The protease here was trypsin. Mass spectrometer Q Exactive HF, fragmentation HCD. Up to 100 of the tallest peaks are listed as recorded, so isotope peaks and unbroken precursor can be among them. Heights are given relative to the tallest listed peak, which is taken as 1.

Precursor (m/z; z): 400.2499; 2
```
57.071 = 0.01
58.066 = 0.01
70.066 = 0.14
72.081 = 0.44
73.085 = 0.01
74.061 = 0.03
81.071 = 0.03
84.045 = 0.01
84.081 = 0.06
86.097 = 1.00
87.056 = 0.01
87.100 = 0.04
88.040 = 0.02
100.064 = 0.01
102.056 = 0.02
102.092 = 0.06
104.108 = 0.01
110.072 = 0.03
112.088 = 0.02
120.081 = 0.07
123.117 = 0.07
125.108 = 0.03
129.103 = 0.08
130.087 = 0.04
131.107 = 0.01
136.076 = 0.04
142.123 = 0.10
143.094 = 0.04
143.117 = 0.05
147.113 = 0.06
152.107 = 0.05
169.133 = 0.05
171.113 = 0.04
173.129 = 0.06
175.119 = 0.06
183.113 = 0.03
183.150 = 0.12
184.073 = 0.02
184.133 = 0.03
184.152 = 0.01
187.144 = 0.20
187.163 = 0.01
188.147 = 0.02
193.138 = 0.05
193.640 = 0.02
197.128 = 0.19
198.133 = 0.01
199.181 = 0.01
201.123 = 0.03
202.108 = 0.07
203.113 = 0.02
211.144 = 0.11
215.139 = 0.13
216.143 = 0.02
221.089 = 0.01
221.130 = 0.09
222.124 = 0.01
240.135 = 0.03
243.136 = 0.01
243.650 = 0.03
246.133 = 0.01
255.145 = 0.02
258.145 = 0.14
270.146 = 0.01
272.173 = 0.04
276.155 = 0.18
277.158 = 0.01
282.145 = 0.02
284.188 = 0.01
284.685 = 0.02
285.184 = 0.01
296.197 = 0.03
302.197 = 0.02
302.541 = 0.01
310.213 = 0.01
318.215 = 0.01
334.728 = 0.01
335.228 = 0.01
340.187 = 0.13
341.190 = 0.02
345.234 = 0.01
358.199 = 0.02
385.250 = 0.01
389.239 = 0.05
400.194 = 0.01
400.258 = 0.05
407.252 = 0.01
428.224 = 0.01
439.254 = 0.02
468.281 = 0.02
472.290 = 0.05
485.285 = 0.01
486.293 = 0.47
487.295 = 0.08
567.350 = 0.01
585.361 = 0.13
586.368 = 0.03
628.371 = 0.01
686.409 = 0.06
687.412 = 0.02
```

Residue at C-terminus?
Lysine, symbol K.

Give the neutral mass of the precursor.
From (m/z − 1.00728) × 2 we get 798.485 Da.

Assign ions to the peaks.
mz,ion
147.113,y1
276.155,y2
389.239,y3
486.293,y4
243.650,y4(2+)
585.361,y5
686.409,y6
215.139,b2
129.103,y1-H2O
130.087,y1-NH3
258.145,y2-H2O
468.281,y4-H2O
567.350,y5-H2O
197.128,b2-H2O
296.197,b3-H2O
187.144,a2
173.129,internal TV-CO
183.113,internal TV-H2O
183.150,internal PI-CO
201.123,internal TV
211.144,internal PI
243.136,internal IE
310.213,internal VPI
340.187,internal PIE
439.254,internal VPIE
70.066,imm P
72.081,imm V
74.061,imm T
84.045,imm E-H2O
84.081,imm K-NH3
86.097,imm L/I
102.056,imm E
73.085,imm V 13C
87.100,imm L/I 13C
184.152,internal PI-CO 13C
188.147,a2 13C
198.133,b2-H2O 13C
216.143,b2 13C
277.158,y2 13C
341.190,internal PIE 13C
487.295,y4 13C
586.368,y5 13C
687.412,y6 13C

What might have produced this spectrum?
LTVPIEK
Reliability: confident, 99%
Runners-up: -